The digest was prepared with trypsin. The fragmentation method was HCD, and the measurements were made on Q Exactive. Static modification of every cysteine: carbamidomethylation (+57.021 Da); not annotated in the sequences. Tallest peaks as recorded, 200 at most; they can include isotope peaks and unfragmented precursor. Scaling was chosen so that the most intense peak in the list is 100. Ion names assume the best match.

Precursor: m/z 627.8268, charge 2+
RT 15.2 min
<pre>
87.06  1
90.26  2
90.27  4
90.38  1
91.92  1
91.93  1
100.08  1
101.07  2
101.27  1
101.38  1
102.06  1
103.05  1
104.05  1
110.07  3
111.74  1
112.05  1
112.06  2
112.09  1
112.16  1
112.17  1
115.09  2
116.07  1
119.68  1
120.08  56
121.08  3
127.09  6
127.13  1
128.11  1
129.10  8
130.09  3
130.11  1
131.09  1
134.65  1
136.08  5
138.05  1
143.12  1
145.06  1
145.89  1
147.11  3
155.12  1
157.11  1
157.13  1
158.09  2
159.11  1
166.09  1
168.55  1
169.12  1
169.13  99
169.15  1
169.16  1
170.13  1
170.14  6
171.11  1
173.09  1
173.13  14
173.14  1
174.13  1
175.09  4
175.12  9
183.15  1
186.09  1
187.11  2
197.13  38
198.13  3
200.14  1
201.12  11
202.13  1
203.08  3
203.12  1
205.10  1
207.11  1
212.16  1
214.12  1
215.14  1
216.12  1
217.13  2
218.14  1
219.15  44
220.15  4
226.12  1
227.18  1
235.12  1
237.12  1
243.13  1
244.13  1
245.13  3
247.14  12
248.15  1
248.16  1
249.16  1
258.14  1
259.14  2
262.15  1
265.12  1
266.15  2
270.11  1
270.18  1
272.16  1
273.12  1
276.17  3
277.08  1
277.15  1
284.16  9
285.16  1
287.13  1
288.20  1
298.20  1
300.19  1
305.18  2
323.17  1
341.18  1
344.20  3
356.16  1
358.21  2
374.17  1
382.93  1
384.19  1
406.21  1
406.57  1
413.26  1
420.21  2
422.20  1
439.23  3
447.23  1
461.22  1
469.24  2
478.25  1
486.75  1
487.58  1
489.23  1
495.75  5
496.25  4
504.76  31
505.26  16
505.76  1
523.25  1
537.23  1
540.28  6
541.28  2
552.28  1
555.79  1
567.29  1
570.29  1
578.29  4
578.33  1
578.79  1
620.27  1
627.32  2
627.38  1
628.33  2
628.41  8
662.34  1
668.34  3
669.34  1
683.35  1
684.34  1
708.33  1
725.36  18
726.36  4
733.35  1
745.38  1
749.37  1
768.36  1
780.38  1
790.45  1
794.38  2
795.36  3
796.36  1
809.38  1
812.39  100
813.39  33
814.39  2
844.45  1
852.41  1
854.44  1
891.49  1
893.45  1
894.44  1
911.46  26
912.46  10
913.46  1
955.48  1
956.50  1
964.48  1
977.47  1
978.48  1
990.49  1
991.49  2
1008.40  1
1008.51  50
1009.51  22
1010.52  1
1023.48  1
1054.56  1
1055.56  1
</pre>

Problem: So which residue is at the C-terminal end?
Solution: Arginine, R.

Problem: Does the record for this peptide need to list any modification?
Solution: No.

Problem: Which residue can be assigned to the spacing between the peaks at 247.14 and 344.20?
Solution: Peak-to-peak difference 97.06; matches proline (P), residue mass 97.05.

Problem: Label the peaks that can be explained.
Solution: Imm-Q 101.07, Imm-R-NH3 112.09, Imm-F 120.08, Imm-F M+1 121.08, Imm-Y 136.08, internal-SG 145.06, y1-H2O 157.11, y1-NH3 158.09, internal-VS-CO 159.11, internal-PV-CO 169.13, y1 175.12, internal-GQ 186.09, internal-VS 187.11, internal-PV 197.13, internal-PV M+1 198.13, internal-FP-CO 217.13, internal-FP-CO M+1 218.14, a2 219.15, a2 M+1 220.15, internal-VSG-H2O 226.12, internal-TY-CO 237.12, internal-VSG 244.13, internal-FP 245.13, b2 247.14, b2 M+1 248.15, y2-NH3 259.14, internal-TY 265.12, internal-PVS-H2O 266.15, internal-SGQ 273.12, y2 276.17, internal-PVS 284.16, internal-PVS M+1 285.16, internal-GQT 287.13, internal-PVSG 341.18, b3 344.20, internal-SGQT 374.17, y3-NH3 422.20, y3 439.23, y8-H2O^2+ 447.23, internal-PVSGQ 469.24, y9-H2O^2+ 495.75, y9-H2O^2+ M+1 496.25, y9^2+ 504.76, y9^2+ M+1 505.26, y9^2+ M+2 505.76, y4-NH3 523.25, y4 540.28, y4 M+1 541.28, internal-PVSGQT 570.29, y10^2+ 578.29, y10^2+ M+1 578.79, y5 668.34, y5 M+1 669.34, y6-NH3 708.33, y6 725.36, y6 M+1 726.36, y7-H2O 794.38, y7-NH3 795.36, y7-NH3 M+1 796.36, y7 812.39, y7 M+1 813.39, y7 M+2 814.39, y8-H2O 893.45, y8-NH3 894.44, y8 911.46, y8 M+1 912.46, y8 M+2 913.46, y9-H2O 990.49, y9-NH3 991.49, y9 1008.51, y9 M+1 1009.51, y9 M+2 1010.52

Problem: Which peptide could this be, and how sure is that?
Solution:
1. VFPVSGQTYTR [firm, 99%]

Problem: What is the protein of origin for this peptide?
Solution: Adenylosuccinate lyase (Cthe_0741, A3DDE7, Acetivibrio thermocellus), residues 227 to 237.

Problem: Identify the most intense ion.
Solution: m/z 812.39, ion y7, the last 7 residues (SGQTYTR), charge 1+.